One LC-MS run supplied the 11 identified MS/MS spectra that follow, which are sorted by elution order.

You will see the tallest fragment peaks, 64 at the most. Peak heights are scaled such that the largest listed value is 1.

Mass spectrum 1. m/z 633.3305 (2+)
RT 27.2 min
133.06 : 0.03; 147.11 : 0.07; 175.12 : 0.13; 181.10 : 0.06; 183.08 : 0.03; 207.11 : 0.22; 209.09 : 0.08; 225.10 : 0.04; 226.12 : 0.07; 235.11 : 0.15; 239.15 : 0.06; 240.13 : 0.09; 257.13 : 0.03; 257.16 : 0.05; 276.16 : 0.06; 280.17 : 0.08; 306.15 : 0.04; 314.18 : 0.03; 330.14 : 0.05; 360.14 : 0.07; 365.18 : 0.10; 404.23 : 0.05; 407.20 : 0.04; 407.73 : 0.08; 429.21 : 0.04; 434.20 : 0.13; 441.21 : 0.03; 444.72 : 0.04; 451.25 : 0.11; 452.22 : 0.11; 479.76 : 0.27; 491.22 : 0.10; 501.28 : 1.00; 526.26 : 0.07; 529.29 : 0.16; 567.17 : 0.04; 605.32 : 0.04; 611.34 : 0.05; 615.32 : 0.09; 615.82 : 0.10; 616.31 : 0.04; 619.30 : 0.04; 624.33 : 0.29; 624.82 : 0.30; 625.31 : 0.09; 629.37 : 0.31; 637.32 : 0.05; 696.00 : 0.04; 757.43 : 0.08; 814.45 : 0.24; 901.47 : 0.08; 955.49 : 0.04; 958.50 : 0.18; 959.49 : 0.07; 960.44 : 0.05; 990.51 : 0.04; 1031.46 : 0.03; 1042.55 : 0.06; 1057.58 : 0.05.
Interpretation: (-17.03)-QPVGSGQKPQTR (almost certain)
What each peak is: y1 (175.12) | a2 (181.10) | b2 (209.09) | int. PQ (226.12) | int. QK (257.16) | y2 (276.16) | a3 (280.17) | int. GQK (314.18) | int. GSGQ (330.14) | b4 (365.18) | y3 (404.23) | y7^2 (407.73) | b5-H2O (434.20) | y8^2 (451.25) | b5 (452.22) | y9^2 (479.76) | b6-H2O (491.22) | y4 (501.28) | int. PVGSGQ (526.26) | y10^2 (529.29) | p-H2O^2 (624.33) | p-NH3^2 (624.82) | y5 (629.37) | y6 (757.43) | y7 (814.45) | y8 (901.47) | y9 (958.50) | b10 (990.51) | y10 (1057.58)

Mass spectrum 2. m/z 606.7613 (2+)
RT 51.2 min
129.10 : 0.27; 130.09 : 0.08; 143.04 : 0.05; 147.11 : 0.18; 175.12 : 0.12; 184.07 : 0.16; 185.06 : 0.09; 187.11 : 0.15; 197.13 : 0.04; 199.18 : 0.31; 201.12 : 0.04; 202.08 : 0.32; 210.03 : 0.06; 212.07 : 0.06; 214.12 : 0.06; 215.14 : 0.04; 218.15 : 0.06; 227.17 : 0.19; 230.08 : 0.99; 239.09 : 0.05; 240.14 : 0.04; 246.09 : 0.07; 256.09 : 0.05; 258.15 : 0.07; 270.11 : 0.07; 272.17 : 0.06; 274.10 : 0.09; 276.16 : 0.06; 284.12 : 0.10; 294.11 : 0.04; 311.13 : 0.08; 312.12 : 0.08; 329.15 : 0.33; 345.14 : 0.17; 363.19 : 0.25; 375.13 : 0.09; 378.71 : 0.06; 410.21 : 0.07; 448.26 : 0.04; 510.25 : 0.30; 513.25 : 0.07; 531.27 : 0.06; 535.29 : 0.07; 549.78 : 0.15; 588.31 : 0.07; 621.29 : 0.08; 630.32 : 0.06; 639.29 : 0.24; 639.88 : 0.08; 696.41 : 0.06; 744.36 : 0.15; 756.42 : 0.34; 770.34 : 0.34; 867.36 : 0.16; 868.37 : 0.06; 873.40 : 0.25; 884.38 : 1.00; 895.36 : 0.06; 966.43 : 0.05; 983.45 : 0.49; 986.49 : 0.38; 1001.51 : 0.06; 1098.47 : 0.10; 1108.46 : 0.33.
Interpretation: NDVNMEFSEK (almost certain)
What each peak is: y1-H2O (129.10) | y1-NH3 (130.09) | y1 (147.11) | a2 (202.08) | b2-H2O (212.07) | int. VN (214.12) | b2 (230.08) | int. NM (246.09) | y2-H2O (258.15) | y2 (276.16) | b3-H2O (311.13) | b3-NH3 (312.12) | b3 (329.15) | y3 (363.19) | int. NME (375.13) | y4 (510.25) | y5-H2O (621.29) | y6 (770.34) | y7-NH3 (867.36) | y7 (884.38) | y8-NH3 (966.43) | y8 (983.45) | y9 (1098.47)
Likely co-fragmented peptide: LIIENQETPR/2 at m/z 606.83, with y1 (175.12) | b2 (227.17) | y2 (272.17) | y5 (630.32) | y6 (744.36) | y7 (873.40) | y8 (986.49)

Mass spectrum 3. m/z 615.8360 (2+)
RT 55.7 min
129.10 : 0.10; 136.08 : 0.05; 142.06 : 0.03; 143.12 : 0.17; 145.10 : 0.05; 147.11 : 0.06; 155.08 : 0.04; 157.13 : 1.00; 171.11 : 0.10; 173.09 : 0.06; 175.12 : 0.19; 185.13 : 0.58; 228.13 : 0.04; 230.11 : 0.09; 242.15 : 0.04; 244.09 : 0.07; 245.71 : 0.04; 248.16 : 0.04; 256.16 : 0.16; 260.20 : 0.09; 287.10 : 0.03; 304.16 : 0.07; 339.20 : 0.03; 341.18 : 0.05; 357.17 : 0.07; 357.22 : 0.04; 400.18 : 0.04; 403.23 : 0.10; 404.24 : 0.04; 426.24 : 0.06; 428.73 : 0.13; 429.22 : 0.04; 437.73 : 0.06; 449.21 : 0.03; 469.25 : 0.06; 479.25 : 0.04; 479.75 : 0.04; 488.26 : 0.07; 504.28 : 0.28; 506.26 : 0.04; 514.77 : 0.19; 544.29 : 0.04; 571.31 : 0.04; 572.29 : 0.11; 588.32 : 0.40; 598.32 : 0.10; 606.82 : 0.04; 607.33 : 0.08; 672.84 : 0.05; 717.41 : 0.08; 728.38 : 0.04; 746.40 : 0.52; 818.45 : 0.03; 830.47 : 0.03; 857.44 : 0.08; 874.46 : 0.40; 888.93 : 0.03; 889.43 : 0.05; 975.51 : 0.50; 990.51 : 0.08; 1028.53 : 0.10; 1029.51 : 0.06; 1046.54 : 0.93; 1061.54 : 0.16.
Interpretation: AIATQELTVER (almost certain)
What each peak is: int. AT-CO (145.10) | int. AT-H2O (155.08) | a2 (157.13) | int. AT (173.09) | y1 (175.12) | b2 (185.13) | int. TQ (230.11) | b3 (256.16) | y2 (304.16) | b4-H2O (339.20) | y3 (403.23) | y7-H2O^2 (428.73) | y7-NH3^2 (429.22) | y7^2 (437.73) | y8-H2O^2 (479.25) | y8-NH3^2 (479.75) | y8^2 (488.26) | y4 (504.28) | y9-H2O^2 (514.77) | y10-H2O^2 (571.31) | p-NH3^2 (607.33) | y6-H2O (728.38) | y6 (746.40) | y7-NH3 (857.44) | y7 (874.46) | y8 (975.51) | y9-H2O (1028.53) | y9-NH3 (1029.51) | y9 (1046.54)

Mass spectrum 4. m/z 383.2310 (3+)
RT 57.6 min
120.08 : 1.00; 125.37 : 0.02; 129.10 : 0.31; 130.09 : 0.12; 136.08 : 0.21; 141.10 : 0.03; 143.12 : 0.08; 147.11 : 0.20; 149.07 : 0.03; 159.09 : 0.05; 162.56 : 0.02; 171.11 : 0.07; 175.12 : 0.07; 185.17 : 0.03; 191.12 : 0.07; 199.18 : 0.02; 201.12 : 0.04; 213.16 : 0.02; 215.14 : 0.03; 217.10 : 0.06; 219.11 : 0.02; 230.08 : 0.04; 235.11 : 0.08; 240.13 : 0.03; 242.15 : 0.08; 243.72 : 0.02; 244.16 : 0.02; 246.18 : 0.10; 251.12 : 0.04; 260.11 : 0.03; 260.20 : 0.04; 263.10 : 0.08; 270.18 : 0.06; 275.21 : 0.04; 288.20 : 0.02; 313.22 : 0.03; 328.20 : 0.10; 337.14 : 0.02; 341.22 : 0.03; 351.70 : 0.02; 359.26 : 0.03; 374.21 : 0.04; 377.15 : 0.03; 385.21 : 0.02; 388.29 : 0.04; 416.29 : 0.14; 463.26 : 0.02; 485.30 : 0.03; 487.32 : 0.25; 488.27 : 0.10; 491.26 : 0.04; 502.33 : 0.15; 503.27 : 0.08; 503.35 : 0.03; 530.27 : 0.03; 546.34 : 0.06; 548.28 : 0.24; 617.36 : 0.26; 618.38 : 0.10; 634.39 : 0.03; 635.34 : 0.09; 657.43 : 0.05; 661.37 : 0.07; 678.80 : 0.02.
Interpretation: KGAAYGLAGLVK (almost certain)
What each peak is: b3-H2O^2 (120.08) | y1-H2O (129.10) | y1-NH3 (130.09) | imm. Y (136.08) | int. GL-CO (143.12) | y1 (147.11) | int. GL (171.11) | int. AY (235.11) | b3-NH3 (240.13) | int. GLA (242.15) | y5^2 (244.16) | y2 (246.18) | int. GLV (270.18) | b4 (328.20) | y3 (359.26) | y4 (416.29) | a5 (463.26) | y5 (487.32) | b5 (491.26) | b6-H2O (530.27) | b6 (548.28) | y7 (657.43) | b7 (661.37)

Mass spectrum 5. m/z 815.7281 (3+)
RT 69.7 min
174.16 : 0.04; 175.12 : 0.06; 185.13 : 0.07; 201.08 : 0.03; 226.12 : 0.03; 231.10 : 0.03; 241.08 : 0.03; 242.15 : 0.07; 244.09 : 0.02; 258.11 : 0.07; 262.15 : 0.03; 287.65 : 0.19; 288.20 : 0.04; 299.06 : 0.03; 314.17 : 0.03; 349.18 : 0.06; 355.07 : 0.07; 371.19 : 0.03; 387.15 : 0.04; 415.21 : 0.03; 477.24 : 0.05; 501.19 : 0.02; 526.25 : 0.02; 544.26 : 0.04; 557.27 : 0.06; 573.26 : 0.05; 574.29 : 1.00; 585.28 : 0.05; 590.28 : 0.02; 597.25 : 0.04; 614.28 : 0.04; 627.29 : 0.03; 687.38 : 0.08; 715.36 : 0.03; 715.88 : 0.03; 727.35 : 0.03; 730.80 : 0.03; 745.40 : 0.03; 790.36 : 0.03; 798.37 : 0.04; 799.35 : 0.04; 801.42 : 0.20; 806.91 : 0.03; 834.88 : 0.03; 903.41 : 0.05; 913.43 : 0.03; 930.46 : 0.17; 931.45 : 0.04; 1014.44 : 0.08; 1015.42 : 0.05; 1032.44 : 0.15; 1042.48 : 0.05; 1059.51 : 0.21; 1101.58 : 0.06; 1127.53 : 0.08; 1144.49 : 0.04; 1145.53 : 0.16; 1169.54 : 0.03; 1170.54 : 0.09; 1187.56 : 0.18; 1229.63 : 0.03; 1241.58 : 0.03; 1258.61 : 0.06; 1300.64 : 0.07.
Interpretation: LAETETGNSEIIQEENIPQSSR (almost certain)
What each peak is: y1 (175.12) | b2 (185.13) | int. AE (201.08) | int. PQ (226.12) | int. ET (231.10) | int. IQ (242.15) | int. EN (244.09) | int. QE (258.11) | y2 (262.15) | y5^2 (287.65) | b3 (314.17) | y3 (349.18) | int. QEE (387.15) | b4 (415.21) | y4 (477.24) | int. QEEN (501.19) | b5-H2O (526.25) | b5 (544.26) | y5-NH3 (557.27) | y5 (574.29) | y10-H2O^2 (585.28) | b6-H2O (627.29) | y6 (687.38) | b8-H2O (798.37) | b8-NH3 (799.35) | y7 (801.42) | b9 (903.41) | y8-NH3 (913.43) | y8 (930.46) | b10-H2O (1014.44) | b10-NH3 (1015.42) | b10 (1032.44) | y9-NH3 (1042.48) | y9 (1059.51) | b11-H2O (1127.53) | b11 (1145.53) | y10-H2O (1169.54) | y10-NH3 (1170.54) | y10 (1187.56) | b12-NH3 (1241.58) | b12 (1258.61) | y11 (1300.64)

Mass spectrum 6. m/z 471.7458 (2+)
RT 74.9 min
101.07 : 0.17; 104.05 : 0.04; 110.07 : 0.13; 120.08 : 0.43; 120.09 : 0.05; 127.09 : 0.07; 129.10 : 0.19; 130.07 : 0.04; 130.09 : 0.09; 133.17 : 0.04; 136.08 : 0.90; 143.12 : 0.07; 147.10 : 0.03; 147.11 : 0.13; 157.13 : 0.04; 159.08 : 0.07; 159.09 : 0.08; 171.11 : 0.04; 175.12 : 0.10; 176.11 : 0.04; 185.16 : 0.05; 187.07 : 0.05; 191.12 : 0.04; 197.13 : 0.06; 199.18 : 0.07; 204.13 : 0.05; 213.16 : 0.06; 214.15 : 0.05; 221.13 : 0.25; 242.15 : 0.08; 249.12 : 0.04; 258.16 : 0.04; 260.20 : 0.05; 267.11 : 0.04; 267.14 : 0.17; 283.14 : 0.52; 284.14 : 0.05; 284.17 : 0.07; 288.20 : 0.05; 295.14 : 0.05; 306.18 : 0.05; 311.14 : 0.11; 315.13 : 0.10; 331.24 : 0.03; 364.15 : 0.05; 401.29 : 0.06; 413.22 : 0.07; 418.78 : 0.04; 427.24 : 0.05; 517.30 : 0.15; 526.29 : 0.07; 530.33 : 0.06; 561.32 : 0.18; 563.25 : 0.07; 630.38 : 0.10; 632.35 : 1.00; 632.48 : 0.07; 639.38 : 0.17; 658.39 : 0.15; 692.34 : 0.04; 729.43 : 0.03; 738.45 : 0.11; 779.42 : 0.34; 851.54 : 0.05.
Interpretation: YFAC(+57.02)LLR (almost certain)
What each peak is: imm. F (120.08) | imm. Y (136.08) | y1 (175.12) | a2 (283.14) | y2 (288.20) | b2 (311.14) | y3 (401.29) | y4 (561.32) | y5 (632.35) | y6 (779.42)
Likely co-fragmented peptide: TFDAQIVIIEHK/3 at m/z 471.93, with y1 (147.11) | b2 (249.12) | b3 (364.15) | b5 (563.25) | y6 (738.45) | y7 (851.54)

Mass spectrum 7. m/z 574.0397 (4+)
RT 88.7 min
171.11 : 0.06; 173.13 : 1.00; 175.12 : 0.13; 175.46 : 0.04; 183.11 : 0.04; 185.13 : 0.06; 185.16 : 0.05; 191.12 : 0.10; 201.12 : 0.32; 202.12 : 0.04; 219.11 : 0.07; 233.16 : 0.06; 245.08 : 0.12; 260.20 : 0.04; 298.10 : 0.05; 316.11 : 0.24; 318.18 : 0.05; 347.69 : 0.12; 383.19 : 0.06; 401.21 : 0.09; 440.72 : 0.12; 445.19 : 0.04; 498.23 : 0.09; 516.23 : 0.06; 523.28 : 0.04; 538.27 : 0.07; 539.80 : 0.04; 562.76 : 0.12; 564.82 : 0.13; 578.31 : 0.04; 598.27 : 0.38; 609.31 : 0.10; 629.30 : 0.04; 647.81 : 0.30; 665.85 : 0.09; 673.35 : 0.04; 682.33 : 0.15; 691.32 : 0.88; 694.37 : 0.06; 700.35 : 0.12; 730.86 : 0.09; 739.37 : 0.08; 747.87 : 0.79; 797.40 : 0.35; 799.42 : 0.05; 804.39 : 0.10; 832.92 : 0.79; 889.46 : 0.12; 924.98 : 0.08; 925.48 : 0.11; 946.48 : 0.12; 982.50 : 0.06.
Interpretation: TVEDAIAVLSVAEDADRHPER (almost certain)
From protein: Coiled-coil domain containing 124 (Ccdc124, G3H4B6)
Location: 141-161
Protein's organism: Cricetulus griseus
What each peak is: int. AV (171.11) | a2 (173.13) | y1 (175.12) | b2-H2O (183.11) | int. AI (185.13) | b2 (201.12) | int. ED (245.08) | int. EDA-H2O (298.10) | int. EDA (316.11) | y5^2 (347.69) | y3 (401.21) | y7^2 (440.72) | b4 (445.19) | y8^2 (498.23) | b5 (516.23) | y4 (538.27) | y9^2 (562.76) | y10^2 (598.27) | b6 (629.30) | y11^2 (647.81) | b7-H2O (682.33) | y12^2 (691.32) | y5 (694.37) | b7 (700.35) | y13-NH3^2 (739.37) | y13^2 (747.87) | y14^2 (797.40) | b8 (799.42) | y15^2 (832.92) | y16^2 (889.46) | y17^2 (924.98) | y17^2 isotope (925.48) | y18^2 (982.50)

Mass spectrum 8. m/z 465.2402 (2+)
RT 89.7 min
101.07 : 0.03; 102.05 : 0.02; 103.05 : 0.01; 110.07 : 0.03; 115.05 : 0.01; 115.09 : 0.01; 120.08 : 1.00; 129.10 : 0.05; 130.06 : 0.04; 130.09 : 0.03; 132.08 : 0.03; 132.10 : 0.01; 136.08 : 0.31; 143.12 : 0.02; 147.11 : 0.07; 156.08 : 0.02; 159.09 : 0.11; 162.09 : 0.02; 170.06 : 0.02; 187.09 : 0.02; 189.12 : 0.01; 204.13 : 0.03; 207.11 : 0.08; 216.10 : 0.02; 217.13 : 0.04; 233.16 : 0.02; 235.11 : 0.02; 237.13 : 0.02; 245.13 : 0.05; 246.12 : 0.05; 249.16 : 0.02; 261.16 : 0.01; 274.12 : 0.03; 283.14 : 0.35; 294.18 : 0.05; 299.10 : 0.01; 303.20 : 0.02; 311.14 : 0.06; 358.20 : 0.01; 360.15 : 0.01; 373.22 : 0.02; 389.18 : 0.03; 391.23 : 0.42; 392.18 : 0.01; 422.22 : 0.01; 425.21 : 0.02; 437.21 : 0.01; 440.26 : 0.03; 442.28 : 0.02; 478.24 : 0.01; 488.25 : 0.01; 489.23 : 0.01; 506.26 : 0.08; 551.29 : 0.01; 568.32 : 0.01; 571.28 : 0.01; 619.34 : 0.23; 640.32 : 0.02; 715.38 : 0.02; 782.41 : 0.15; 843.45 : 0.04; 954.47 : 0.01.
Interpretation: FYIDPFK (almost certain)
From protein: H/ACA ribonucleoprotein complex subunit (LOC103159924, A0A8C2LHF9)
Location: 145-151
Protein's organism: Cricetulus griseus
What each peak is: imm. F (120.08) | y1-H2O (129.10) | y1-NH3 (130.09) | imm. Y (136.08) | y1 (147.11) | int. PF-CO (217.13) | int. PF (245.13) | a2 (283.14) | y2 (294.18) | b2 (311.14) | int. DPF (360.15) | y3-H2O (373.22) | y3 (391.23) | int. YID (392.18) | y4-H2O (488.25) | y4-NH3 (489.23) | y4 (506.26) | y5 (619.34) | y6 (782.41)

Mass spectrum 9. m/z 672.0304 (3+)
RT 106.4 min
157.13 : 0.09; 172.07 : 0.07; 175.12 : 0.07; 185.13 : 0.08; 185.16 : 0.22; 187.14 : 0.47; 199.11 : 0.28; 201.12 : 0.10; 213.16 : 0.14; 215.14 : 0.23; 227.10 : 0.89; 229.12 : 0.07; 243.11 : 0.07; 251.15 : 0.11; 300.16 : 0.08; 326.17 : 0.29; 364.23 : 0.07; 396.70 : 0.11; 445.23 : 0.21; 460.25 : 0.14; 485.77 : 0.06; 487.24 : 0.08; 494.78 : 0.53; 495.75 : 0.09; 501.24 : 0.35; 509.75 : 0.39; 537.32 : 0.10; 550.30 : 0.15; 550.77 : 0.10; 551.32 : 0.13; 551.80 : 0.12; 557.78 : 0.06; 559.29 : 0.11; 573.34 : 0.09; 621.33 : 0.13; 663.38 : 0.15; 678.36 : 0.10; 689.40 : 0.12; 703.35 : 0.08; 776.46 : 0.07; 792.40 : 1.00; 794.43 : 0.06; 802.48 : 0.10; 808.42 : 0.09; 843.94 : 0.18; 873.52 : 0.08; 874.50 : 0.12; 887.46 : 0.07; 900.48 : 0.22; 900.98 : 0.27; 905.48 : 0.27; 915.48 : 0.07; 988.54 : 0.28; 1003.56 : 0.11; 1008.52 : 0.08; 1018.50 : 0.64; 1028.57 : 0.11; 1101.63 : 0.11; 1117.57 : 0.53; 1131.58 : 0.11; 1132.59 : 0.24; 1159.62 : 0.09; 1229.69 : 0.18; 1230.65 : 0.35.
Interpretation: TLLADDTQKLDNLLGEVR (highly likely)
What each peak is: y1 (175.12) | a2 (187.14) | b2 (215.14) | y4 (460.25) | b10^2 (550.30) | y5 (573.34) | y14^2 (808.42) | y15^2 (843.94) | y16^2 (900.48) | y16^2 isotope (900.98) | y8 (915.48) | y9 (1028.57)

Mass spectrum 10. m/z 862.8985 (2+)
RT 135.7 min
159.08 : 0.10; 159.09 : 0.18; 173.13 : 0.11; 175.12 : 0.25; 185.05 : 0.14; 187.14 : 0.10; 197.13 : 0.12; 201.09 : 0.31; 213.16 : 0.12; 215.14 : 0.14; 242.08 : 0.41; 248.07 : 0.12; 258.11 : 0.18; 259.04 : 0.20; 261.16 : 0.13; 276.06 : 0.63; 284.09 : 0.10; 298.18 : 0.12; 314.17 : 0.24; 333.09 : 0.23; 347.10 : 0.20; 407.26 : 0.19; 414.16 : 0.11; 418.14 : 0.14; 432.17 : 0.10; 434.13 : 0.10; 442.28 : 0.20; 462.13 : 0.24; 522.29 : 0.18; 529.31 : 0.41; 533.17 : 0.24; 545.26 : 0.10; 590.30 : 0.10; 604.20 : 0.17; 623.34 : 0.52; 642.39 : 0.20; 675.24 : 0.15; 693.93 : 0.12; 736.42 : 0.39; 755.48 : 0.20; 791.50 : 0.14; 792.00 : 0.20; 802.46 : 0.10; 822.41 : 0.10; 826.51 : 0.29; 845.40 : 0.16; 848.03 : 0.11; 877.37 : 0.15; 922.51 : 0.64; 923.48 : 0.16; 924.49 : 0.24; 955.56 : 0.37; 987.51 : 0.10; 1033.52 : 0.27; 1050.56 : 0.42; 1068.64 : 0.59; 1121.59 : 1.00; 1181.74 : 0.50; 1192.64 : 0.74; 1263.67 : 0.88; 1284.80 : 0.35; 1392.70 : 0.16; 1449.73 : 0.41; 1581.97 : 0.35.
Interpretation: DC(+57.02)GEAAAQWITDFLK (almost certain)
What each peak is: imm. W (159.09) | int. IT-CO (187.14) | int. IT-H2O (197.13) | int. EA (201.09) | int. IT (215.14) | a2 (248.07) | int. GEA (258.11) | int. FL (261.16) | b2 (276.06) | b3 (333.09) | int. C(+57.02)GE (347.10) | y3 (407.26) | int. C(+57.02)GEA (418.14) | a4 (434.13) | b4 (462.13) | y4 (522.29) | b5 (533.17) | b6 (604.20) | y5 (623.34) | b7 (675.24) | y6 (736.42) | y7 (922.51) | y8-NH3 (1033.52) | y8 (1050.56) | y9 (1121.59) | y10 (1192.64) | y11 (1263.67) | y12 (1392.70) | y13 (1449.73)

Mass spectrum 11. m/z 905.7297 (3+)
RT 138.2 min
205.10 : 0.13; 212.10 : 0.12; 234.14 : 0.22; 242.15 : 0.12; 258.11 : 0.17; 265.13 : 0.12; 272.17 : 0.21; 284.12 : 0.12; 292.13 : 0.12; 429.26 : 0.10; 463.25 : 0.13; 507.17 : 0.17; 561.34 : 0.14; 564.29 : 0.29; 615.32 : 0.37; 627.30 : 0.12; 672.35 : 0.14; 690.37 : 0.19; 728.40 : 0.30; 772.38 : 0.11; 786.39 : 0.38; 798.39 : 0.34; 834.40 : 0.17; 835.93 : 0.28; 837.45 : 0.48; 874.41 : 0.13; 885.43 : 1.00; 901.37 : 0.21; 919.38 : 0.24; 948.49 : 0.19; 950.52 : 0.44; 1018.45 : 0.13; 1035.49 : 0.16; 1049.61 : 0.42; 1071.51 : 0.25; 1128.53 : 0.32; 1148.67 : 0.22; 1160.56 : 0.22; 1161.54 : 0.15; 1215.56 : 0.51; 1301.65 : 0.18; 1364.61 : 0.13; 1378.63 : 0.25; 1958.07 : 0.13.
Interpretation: EDDFLNNAMSSLYSGWSSFTTGASK (highly likely)
What each peak is: y2 (234.14) | y5 (463.25) | b4 (507.17) | y6 (564.29) | y8 (798.39) | y9 (885.43) | b8-H2O (901.37) | b8 (919.38) | y10 (1071.51) | y11 (1128.53) | y12 (1215.56) | y13 (1378.63)

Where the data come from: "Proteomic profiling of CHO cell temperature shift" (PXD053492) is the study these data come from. Biological source: Cricetulus griseus. The sample: strain: CHO-K1 (monoclonal antibody producing); material: cells; medium: SFM-II; treatment: temperature shift to 31 °C. The digest was prepared with trypsin. Instrument: Orbitrap Eclipse, HCD.